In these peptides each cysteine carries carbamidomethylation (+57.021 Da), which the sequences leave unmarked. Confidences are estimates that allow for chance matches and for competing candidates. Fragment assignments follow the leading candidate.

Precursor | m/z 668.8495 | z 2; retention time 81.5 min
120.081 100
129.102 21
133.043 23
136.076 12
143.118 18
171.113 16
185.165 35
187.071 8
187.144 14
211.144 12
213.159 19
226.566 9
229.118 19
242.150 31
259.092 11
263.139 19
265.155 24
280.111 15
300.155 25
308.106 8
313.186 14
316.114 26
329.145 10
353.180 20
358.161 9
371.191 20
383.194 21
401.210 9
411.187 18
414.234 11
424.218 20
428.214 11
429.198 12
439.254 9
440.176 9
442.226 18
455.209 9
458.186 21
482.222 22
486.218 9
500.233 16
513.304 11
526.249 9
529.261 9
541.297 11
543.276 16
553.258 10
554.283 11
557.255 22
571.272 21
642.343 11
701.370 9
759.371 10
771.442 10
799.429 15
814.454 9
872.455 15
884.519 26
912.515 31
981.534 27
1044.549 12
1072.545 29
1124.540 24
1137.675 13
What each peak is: 265.155 y(2) +FV | 1124.540 y(9) | 213.159 b(2) +VL | 799.429 b(7) | 912.515 b(8) +I | 1072.545 b(9) +C | 185.165 a(2) | 884.519 a(8) | 1044.549 a(9) | 120.081 immonium F | 133.043 immonium C(cam)
Best hit: VLLDRDSICFV (confidence 55%); else none of these (confidence 45%)
Precursor neutral mass: 1335.684 Da

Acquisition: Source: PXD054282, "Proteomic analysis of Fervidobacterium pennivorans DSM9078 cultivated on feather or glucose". In terms of species, the sample is from Fervidobacterium pennivorans DSM 9078. Experimental condition: strain: DSM 9078; genome: CP003260. enzyme=trypsin. The mass spectrometer was Orbitrap Exploris 480.